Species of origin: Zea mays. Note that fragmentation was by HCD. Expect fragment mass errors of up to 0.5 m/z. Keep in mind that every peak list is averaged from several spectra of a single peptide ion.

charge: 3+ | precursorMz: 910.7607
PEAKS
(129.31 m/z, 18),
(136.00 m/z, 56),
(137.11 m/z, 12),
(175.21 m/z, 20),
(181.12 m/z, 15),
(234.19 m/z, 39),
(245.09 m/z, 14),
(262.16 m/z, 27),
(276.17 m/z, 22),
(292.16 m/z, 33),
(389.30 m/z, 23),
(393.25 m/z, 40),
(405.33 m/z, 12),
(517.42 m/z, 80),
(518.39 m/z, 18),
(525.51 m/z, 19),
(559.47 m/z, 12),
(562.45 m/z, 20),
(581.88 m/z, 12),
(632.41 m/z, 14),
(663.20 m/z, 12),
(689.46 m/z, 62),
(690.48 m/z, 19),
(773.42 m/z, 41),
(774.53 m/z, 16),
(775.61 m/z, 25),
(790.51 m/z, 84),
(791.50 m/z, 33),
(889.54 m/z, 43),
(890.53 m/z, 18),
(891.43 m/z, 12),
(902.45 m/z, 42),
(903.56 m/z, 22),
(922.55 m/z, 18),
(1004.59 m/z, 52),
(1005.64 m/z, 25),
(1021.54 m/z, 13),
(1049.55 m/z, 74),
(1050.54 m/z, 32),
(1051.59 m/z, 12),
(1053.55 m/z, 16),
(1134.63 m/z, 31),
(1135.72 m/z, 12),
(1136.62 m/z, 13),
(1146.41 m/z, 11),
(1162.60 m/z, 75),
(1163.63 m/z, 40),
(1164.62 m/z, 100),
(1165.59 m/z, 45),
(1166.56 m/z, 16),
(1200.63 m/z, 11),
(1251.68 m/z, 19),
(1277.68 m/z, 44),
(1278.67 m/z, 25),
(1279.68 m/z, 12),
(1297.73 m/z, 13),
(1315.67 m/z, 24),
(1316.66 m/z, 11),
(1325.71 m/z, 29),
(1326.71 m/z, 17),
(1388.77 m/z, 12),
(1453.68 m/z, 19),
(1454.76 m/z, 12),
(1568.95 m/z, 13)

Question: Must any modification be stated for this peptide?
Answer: Yes, this peptide carries carbamidomethylation on C14.

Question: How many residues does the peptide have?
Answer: It has 24 residues.

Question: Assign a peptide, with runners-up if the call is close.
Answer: GTRDEVDEFIYQLC(cam)DVTGDGALTR
Assignment confidence: secure, 99%
Not ruled out: none

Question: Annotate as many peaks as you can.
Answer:
mz,ion
175.21,y1+
276.17,y2+
389.30,y3+
517.42,y5+
632.41,y6+
689.46,y7+
790.51,y8+
889.54,y9+
1004.59,y10+
1164.62,y11+
1277.68,y12+
1568.95,y14+
559.47,b5+
773.42,b7+
902.45,b8+
1049.55,b9+
525.51,b9++
1162.60,b10+
581.88,b10++
1325.71,b11+
1453.68,b12+
1388.77,y13-NH3+
1134.63,a10+
1297.73,a11+
1021.54,b17++ or a9+
136.00,Imm-Y
518.39,y5+ isotope
690.48,y7+ isotope
774.53,b7+ isotope
791.50,y8+ isotope
890.53,y9+ isotope
903.56,b8+ isotope
1005.64,y10+ isotope
1050.54,b9+ isotope
1163.63,b10+ isotope
1165.59,y11+ isotope
1326.71,b11+ isotope
1454.76,b12+ isotope

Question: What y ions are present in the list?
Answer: y1, y2, y3, y5, y6, y7, y8, y9, y10, y11, y12 and y14.

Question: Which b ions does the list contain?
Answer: b5, b7, b8, b9, b10, b11 and b12.

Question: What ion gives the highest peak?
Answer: What appears at m/z 1164.62 is y11+, namely the last 11 residues (CDVTGDGALTR), charge 1+.

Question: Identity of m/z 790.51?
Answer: m/z 790.51: y8+, the last 8 residues (TGDGALTR), charge 1+.